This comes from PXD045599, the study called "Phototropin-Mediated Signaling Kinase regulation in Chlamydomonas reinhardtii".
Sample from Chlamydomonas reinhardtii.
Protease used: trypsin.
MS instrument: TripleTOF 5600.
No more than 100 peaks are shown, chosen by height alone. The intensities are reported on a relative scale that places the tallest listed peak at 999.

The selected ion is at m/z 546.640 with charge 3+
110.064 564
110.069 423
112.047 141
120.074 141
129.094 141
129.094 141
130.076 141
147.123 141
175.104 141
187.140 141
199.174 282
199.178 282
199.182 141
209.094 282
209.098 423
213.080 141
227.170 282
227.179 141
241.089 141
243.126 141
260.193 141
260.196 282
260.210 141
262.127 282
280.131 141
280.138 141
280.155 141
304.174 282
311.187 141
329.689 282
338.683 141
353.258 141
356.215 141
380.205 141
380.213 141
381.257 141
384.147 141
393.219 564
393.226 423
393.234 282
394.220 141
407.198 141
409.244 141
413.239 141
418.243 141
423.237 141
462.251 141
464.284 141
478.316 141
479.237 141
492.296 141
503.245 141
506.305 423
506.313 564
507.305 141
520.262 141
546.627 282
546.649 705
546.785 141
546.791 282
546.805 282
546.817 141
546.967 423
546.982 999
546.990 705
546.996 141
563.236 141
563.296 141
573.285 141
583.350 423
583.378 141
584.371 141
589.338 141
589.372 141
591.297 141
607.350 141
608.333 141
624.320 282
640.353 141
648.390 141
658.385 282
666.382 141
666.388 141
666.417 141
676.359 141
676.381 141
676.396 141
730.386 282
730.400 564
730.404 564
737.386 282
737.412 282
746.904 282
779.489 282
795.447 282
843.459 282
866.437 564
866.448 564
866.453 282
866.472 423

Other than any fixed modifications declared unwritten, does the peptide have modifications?
Yes, list oxidation on M10.

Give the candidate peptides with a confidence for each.
1. HAALLTSTLM[Oxidation]SHVLK: 99%

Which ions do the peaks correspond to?
| m/z | ion |
|---|---|
| 260.20 | y2 |
| 583.35 | y5 |
| 730.39 | y6 |
| 843.46 | y7 |
| 209.10 | b2 |
| 280.14 | b3 |
| 393.23 | b4 |
| 506.31 | b5 |
| 607.35 | b6 |
| 304.17 | b6²⁺ |
| 795.45 | b8 |
| 666.39 | y6-CH4SO |
| 413.24 | y7-H2O²⁺ |
| 262.13 | b3-H2O |
| 589.34 | b6-H2O |
| 676.38 | b7-H2O |
| 737.39 | b14-H2O²⁺ |
| 110.07 | immonium H |
| 507.31 | b5 13C |

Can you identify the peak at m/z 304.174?
At m/z 304.174 the ion is b6²⁺, which denotes the first 6 residues (HAALLT), charge 2+.

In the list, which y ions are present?
y2, y5, y6 and y7.

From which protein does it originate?
Thiamine thiazole synthase, chloroplastic (THI1, A8J9T5), residues 170 to 184.